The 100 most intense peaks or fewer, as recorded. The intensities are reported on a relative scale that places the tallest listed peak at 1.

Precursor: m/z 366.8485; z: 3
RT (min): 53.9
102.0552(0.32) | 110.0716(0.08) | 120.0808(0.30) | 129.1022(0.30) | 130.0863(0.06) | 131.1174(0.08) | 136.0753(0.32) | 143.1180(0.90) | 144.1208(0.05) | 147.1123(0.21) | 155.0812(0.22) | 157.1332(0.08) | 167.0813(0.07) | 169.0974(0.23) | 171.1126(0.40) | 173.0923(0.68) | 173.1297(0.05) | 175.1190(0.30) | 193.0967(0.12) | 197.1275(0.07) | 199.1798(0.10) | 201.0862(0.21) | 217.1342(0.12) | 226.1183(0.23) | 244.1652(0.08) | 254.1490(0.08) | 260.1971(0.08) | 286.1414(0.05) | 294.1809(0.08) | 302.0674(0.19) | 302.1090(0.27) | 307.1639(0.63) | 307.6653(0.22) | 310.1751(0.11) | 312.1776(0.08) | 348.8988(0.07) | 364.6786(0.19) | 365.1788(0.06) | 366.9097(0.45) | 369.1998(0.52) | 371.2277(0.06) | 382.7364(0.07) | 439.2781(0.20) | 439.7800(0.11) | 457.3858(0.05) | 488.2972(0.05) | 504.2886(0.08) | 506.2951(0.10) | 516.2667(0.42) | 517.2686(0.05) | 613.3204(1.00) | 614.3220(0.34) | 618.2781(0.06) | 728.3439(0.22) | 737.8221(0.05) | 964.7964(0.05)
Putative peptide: AEGIDPFGHR - secure
Mods: none; Elemental formula: C48H71N15O15; Calculated monoisotopic mass: 1097.5254 Da; Mass error: -1.6 ppm; Bond coverage: 7 of 9; From protein: Lysine--tRNA ligase (lysS, A0A3Q8CDI8); Taxon: Liquorilactobacillus hordei; Measured neutral mass: 1097.524 Da; Residues the ladder does not order: A1-E2, G3-I4
Peak labels:
* 102.06 = E immonium
* 110.07 = H immonium
* 120.08 = F immonium
* 143.12 = internal GI-CO
* 144.12 = internal GI-CO 13C
* 171.11 = internal GI
* 173.09 = a2
* 175.12 = y1
* 201.09 = b2
* 286.14 = internal GID
* 307.16 = y5²⁺
* 307.67 = y5²⁺ 13C
* 312.18 = y2
* 364.68 = y6²⁺
* 365.18 = y6²⁺ 13C
* 369.20 = y3
* 516.27 = y4
* 517.27 = y4 13C
* 613.32 = y5
* 614.32 = y5 13C
* 728.34 = y6

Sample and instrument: Sample conditions: organism: Liquorilactobacillus hordei; strain: TMW 1.1822; material: whole culture cells; treatment: none (single culture); time: 10 hour; medium: water kefir medium. Proteins were cut into peptides with trypsin. Instrument = Q Exactive HF; fragmentation = HCD.